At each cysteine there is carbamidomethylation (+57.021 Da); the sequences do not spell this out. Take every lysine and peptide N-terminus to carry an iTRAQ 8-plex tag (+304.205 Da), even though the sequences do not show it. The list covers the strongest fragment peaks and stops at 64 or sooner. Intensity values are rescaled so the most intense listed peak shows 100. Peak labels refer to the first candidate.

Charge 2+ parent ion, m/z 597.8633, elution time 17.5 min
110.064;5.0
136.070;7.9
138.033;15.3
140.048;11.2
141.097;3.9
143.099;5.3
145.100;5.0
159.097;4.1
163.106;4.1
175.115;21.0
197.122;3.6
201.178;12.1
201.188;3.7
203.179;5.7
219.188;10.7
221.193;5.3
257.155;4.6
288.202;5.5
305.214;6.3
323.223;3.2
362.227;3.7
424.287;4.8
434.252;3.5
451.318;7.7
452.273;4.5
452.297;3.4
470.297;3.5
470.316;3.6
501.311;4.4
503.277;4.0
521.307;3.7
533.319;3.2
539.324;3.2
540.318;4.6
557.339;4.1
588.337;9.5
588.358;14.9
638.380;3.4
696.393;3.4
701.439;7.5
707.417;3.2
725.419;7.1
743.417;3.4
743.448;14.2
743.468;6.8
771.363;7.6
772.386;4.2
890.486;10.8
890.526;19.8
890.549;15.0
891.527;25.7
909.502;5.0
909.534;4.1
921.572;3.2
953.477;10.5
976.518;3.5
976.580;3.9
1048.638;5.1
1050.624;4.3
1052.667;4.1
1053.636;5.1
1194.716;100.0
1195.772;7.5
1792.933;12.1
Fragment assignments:
305.214	tag ion
424.287	a1
452.273	b1
470.316	y4
521.307	b2-H2O
539.324	b2
540.318	y5-NH3
557.339	y5
638.380	b3
707.417	b4-H2O
725.419	b4
743.448	y7
Best hit: FSVSPVVR (0.90)
Mods: only the fixed ones | Chemical formula: C48[13C]7H91N14[15N]O14 | Precursor mass error: +3.8 ppm | Neutral mass: 1193.712 Da | Residues whose order the peaks leave open: P5-R8

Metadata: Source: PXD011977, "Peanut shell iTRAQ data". In terms of species, the sample is from Arachis hypogaea. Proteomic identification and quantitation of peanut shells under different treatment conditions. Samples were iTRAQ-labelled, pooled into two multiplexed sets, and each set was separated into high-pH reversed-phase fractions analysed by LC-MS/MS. Sample conditions: run type: fraction series; material: shell; extract: high-pH reversed-phase peptide fraction; itraq channels: mixed treatment conditions. Protein cleavage by trypsin. Source instrument: TripleTOF 5600.